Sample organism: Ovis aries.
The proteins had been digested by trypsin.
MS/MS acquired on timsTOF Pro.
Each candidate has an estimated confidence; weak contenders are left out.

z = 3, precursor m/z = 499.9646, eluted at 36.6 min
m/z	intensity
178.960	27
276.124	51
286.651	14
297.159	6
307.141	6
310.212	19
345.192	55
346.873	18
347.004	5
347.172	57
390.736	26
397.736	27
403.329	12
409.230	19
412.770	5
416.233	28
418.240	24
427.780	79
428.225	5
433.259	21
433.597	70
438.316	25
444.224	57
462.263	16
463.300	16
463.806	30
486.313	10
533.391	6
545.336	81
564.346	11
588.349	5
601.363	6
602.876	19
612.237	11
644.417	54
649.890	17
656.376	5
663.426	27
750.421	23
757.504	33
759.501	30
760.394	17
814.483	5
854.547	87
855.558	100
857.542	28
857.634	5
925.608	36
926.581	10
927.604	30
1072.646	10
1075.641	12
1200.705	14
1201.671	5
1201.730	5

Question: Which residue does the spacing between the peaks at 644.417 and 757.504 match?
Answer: With a residue mass of 113.084, leucine or isoleucine (L/I) matches the gap of 113.087.

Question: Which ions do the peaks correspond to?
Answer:
mz,ion
310.212,int. PLV
347.172,int. GAFA
427.780,y7^2
433.259,y12^3
444.224,int. PGAFA
463.300,y8^2
545.336,y4
644.417,y5
757.504,y6
854.547,y7
1072.646,y9
1200.705,y11

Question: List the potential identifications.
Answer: ISPGAFAPLVKLER (99%)